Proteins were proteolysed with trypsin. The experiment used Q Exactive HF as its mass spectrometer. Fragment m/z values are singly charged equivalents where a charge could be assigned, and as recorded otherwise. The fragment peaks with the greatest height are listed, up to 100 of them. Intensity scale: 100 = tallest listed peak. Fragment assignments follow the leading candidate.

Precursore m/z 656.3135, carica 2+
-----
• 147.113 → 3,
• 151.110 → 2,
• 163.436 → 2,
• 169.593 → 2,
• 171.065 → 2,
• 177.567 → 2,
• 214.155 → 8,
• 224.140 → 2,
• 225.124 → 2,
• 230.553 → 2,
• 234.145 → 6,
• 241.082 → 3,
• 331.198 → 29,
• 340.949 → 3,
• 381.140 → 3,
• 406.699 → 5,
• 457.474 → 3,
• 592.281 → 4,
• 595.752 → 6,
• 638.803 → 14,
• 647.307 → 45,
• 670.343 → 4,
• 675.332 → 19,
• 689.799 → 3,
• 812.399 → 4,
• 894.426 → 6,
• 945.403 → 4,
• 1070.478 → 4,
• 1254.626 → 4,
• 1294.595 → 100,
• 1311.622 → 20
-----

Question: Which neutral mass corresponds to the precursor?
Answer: 1310.612 Da, obtained as 2 × (m/z − 1.00728).

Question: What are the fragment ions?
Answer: 147.11 y1 +K, 234.15 y2 +S, 331.20 y3 +P, 675.33 y7, 812.40 y8 +H, 406.70 y8++, 1070.48 y10 +EE, 592.28 y11++ +L, 224.14 b2-H2O, 225.12 b2-NH3, 214.16 a2, 647.31 p-H2O++, 1311.62 p

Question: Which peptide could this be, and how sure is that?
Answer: QLEEHGEGTPSK - 0.99

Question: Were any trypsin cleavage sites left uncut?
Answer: No missed sites.